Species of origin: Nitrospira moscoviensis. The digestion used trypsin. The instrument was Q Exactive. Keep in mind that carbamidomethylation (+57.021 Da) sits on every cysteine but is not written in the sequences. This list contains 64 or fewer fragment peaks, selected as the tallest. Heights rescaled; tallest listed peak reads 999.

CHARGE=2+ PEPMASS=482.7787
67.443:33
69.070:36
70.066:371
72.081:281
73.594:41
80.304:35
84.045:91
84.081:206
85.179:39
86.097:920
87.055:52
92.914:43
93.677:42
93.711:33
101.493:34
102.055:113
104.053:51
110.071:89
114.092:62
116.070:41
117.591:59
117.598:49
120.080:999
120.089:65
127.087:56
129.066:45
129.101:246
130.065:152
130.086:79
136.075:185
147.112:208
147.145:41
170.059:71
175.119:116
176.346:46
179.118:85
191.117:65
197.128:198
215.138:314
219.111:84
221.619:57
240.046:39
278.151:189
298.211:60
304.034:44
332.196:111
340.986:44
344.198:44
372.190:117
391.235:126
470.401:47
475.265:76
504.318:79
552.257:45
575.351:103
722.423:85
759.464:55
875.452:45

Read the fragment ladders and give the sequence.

In neutral form, the 2+ precursor at m/z 482.7787 has a mass of 963.543 Da.

y-ion ladder, read starting at the C-terminus, from H2O plus a proton (19.018):
y1 147.112: +128.094 = K
y2 278.151: +131.039 = M
y3 391.235: +113.084 = L/I
y4 504.318: +113.083 = L/I
y5 575.351: +71.033 = A
y6 722.423: +147.072 = F
Taking the last y ion from MH+ leaves 242.13 = maybe E + L/I, or K + N; order not shown

From these steps alone: (242.13 Da)FALLMK. L is written for L/I.

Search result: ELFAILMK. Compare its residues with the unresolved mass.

242.13: EL, 242.127 by calculation
Total: 963.546 Da calculated, 963.543 Da from the precursor.

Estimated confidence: confident
Fragment assignments: immonium F at 120.080; immonium L/I at 86.097; a2 at 215.138; y1-H2O at 129.101; y1 at 147.112; immonium K-NH3 at 84.081; y2 at 278.151; y3 at 391.235; b3-H2O at 372.190; a1 at 102.055; int LFA at 332.196; y5 at 575.351; immonium E-H2O at 84.045; y6 at 722.423; int FA at 219.111; y1-NH3 at 130.086; y4 at 504.318; int FA-CO at 191.117; int AIL at 298.211; immonium M at 104.053